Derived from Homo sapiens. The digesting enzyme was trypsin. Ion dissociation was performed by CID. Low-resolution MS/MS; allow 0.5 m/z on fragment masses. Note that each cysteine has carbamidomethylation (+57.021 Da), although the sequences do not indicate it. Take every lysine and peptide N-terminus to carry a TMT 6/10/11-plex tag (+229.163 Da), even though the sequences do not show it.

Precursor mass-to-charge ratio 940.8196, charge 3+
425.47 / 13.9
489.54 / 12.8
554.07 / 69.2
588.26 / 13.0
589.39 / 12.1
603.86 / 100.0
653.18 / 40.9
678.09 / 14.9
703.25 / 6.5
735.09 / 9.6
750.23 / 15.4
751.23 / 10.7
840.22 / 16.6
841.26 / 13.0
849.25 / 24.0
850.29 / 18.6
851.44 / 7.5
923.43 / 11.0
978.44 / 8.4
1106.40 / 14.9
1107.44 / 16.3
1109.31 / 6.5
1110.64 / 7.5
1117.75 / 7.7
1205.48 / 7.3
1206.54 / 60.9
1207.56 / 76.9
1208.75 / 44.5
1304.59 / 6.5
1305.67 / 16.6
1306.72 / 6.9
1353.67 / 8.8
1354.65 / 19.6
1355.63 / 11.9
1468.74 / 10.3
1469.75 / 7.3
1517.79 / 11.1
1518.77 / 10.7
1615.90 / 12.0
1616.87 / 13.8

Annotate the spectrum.
588.26: y5
703.25: y6 +D
840.22: y7 +H
1109.31: y10 +AVV
1206.54: y11 +P
603.86: y11++
1353.67: y12 +F
750.23: b4
849.25: b5 +V
1106.40: b7 +QE
1205.48: b8 +V
1304.59: b9 +V
653.18: b9++

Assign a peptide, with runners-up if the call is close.
LYDEVQEVVYFPAVVHDNLGER
P(correct): 99%
Other candidates: nothing close

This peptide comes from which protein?
Secernin-3 (SCRN3, Q0VDG4), residues 30 to 51.

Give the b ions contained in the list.
b4, b5, b7, b8 and b9.

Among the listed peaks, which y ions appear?
y5, y6, y7, y10, y11 and y12.

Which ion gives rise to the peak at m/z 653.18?
m/z: 653.18 | Ion: b9++ | Description: the first 9 residues (LYDEVQEVV), charge 2+